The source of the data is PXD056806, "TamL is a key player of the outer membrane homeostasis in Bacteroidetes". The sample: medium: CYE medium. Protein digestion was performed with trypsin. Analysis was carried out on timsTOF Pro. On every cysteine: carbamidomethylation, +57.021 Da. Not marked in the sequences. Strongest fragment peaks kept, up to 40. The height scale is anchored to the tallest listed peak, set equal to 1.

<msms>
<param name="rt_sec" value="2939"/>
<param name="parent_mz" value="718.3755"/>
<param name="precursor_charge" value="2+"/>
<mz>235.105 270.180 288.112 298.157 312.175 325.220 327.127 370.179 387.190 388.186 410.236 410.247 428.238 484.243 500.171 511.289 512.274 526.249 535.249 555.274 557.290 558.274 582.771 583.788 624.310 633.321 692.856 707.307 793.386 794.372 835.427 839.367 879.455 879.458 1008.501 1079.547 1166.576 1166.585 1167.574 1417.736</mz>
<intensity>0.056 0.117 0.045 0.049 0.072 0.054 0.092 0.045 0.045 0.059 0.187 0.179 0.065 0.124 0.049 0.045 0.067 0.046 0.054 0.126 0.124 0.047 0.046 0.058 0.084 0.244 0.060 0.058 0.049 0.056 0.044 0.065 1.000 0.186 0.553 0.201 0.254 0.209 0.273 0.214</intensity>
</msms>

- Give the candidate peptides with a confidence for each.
  GIVSAEPNLASSYK - 99%

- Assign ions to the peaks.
  m/z 270.180: b3
m/z 387.190: VSAE internal
m/z 410.236: b5-H2O
m/z 484.243: y4
m/z 555.274: y5
m/z 557.290: b6
m/z 583.788: y11++
m/z 624.310: y12-H2O++
m/z 633.321: y12++
m/z 879.458: y8
m/z 1008.501: y9
m/z 1079.547: y10
m/z 1166.576: y11
m/z 1167.574: y11 iso1

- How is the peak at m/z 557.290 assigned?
  The peak at m/z 557.290 is the ion b6, which here means the first 6 residues (GIVSAE), charge 1+.

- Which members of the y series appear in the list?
  y4, y5, y8, y9, y10, y11 and y12.

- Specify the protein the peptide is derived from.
  Peptidase family M23 (SAMN05444388_103100, A0A1M5KK64), residues 322 to 335.

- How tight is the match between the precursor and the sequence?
  The calculated value is m/z 718.3750, and the resulting error is +0.7 ppm.